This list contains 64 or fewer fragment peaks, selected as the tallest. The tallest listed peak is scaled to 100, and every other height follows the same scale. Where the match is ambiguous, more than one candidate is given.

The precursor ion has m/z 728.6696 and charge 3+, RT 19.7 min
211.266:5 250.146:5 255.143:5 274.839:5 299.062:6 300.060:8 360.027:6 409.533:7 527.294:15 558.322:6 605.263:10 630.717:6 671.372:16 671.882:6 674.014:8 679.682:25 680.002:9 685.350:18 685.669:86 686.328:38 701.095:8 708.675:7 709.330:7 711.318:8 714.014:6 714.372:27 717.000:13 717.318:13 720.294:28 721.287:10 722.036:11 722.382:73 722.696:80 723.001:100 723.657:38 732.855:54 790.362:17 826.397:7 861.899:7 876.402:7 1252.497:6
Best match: EFRGDDGRGGGSGGTNHPSAPR
ID confidence: 60%
Close rivals: anything else, probability 40%
Precursor neutral mass: 2182.987 Da
Fragment matches:
255.143: y(2)-NH3
527.294: y(5)
605.263: b(5)
720.294: b(6)
723.001: prec-NH3+++
732.855: y(16)++
790.362: y(17)++
876.402: y(19)++

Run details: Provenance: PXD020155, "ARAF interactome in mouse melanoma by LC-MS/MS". The sample under study is from Mus musculus. Recorded for this sample: strain: NRAS-mutated mouse melanoma cells; material: cultured melanoma cells; medium: HAM F-12 with 10% fetal bovine serum; extract: anti-ARAF immunoprecipitation, on-bead tryptic digest. Enzymatic digestion was performed using trypsin. Instrument = Q Exactive HF-X; fragmentation = HCD.